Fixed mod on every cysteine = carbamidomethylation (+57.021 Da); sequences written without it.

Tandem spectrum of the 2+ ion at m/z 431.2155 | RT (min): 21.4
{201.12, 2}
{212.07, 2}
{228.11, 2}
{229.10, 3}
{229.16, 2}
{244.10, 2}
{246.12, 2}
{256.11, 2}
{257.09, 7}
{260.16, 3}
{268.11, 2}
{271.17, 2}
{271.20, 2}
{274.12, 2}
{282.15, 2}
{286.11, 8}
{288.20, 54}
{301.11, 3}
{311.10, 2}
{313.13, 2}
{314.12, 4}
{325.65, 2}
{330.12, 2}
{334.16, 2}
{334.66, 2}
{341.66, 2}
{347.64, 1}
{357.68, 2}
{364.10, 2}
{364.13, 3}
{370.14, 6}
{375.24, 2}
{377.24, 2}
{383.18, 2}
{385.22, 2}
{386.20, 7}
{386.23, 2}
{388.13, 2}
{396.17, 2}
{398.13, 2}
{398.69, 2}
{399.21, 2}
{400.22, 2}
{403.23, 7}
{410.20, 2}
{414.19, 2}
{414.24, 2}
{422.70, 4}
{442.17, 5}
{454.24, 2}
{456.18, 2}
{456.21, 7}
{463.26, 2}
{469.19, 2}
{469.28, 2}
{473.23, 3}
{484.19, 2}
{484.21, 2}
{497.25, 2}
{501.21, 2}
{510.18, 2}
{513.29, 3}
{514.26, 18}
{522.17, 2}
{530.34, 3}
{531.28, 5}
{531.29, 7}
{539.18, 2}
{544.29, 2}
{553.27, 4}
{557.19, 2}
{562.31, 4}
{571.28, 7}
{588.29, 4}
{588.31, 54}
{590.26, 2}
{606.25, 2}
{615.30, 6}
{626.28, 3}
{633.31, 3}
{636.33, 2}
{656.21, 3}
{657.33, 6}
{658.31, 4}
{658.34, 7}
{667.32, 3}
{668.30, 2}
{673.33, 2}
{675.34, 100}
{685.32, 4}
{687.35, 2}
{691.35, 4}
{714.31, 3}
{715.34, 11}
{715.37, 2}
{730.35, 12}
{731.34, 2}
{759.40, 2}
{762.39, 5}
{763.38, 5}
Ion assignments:
| m/z | ion |
|---|---|
| 288.20 | y2 |
| 403.23 | y3 |
| 531.29 | y4 |
| 588.31 | y5 |
| 675.34 | y6 |
| 274.12 | b2 |
| 271.17 | y2-NH3 |
| 385.22 | y3-H2O |
| 386.20 | y3-NH3 |
| 513.29 | y4-H2O |
| 514.26 | y4-NH3 |
| 571.28 | y5-NH3 |
| 657.33 | y6-H2O |
| 658.31 | y6-NH3 |
| 256.11 | b2-H2O |
| 313.13 | b3-H2O |
| 442.17 | b4-NH3 |
| 557.19 | b5-NH3 |
| 246.12 | a2 |
| 422.70 | parent-NH3(2+) |
Peptide call: WSGQDLR
How sure: 0.99
Elemental formula: C37H56N12O12
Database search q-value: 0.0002
From protein: Protein FlbA (flbA, P21296)
Position in protein: 308-314
Order not fixed by the main ion series: L6-R7

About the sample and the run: This one is from Caulobacter vibrioides NA1000. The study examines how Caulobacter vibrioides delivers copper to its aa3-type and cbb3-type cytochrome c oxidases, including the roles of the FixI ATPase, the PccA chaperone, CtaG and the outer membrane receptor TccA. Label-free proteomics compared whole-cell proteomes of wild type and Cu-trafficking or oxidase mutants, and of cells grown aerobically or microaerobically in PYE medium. Sample conditions: strain: NA1000; material: whole cells. The protease here was trypsin. Recorded on timsTOF Pro.